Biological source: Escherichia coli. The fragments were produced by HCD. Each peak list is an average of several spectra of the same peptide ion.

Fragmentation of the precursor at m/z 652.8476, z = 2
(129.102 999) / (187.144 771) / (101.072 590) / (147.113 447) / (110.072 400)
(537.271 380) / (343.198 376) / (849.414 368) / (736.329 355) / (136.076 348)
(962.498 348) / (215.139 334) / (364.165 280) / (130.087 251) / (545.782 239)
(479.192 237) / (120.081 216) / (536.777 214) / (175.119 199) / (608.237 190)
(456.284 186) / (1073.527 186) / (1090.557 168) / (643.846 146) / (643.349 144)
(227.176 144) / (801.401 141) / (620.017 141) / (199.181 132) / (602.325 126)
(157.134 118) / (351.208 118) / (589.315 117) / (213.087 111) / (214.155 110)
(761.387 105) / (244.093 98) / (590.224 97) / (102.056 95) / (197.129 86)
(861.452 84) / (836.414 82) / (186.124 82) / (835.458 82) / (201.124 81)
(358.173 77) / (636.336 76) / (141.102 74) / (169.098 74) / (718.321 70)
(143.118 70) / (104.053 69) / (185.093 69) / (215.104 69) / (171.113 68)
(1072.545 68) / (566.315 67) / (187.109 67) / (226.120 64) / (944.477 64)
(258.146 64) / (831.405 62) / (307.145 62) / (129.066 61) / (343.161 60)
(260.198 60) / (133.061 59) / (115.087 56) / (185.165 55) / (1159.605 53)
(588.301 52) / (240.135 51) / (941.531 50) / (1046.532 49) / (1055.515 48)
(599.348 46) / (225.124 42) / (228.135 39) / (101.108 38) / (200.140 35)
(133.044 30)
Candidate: TLQLIKEN(deam)GC(cam)K - confident
Modified residues: deamidation on N8 and carbamidomethylation on C10 | Share of listed intensity explained: 65% | Protein's organism: Escherichia coli | Order not fixed by the main ion series: none
Matched peaks: y1-H2O = 129.102; a2 = 187.144; immonium Q = 101.072; y1 = 147.113; y9-NH3++ = 537.271; b3 = 343.198; y7 = 849.414; y6 = 736.329; y8 = 962.498; b2 = 215.139; y3 = 364.165; y1-NH3 = 130.087; y9++ = 545.782; y4 = 479.192; y9-H2O++ = 536.777; y5 = 608.237; b4 = 456.284; y9-NH3 = 1073.527; y9 = 1090.557; precursor-H2O++ = 643.846; int. LI = 227.176; int. LI-CO = 199.181; y10++ = 602.325; y5-H2O = 590.224; immonium E = 102.056; b2-H2O = 197.129; y6-H2O = 718.321; y9-H2O = 1072.545; int. KE = 258.146; y7-H2O = 831.405; y2 = 307.145; int. KE-H2O = 240.135; b8 = 941.531; immonium K = 101.108; immonium C(cam) = 133.044